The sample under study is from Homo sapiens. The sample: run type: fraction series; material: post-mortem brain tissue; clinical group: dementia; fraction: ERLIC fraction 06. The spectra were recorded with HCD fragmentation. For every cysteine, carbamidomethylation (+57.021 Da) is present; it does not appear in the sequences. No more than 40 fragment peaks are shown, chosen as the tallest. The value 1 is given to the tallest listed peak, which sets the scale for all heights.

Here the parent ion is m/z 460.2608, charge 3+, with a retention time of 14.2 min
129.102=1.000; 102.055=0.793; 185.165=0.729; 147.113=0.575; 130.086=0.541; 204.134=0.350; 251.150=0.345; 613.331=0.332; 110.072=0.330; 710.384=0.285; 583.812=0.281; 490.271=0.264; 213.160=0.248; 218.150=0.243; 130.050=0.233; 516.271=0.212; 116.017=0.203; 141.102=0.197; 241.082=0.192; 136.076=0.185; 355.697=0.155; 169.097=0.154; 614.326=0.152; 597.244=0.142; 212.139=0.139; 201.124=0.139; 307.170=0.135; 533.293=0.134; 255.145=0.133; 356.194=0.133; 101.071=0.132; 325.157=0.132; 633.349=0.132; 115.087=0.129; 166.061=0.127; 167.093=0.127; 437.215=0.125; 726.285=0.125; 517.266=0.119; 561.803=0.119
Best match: IVTPRTPPPSQ[+0.9840]GK
Estimated confidence: 99%
Other possibilities: none close
Modified residues: deamidation on Q11; Formula: C61H103N17O19; Calculated mass: 1377.7616 Da; Matched intensity: 44%; Bonds covered: 9 of 12; Organism: Homo sapiens
Explained peaks: y1+ at 147.113 | y2+ at 204.134 | y3++ at 167.093 | y5+ at 517.266 | y6+ at 614.326 | y7++ at 356.194 | y10++ at 533.293 | y11++ at 583.812 | y12++ at 633.349 | b2+ at 213.160 | y1-H2O+ at 129.102 | y1-NH3+ at 130.086 | a2+ at 185.165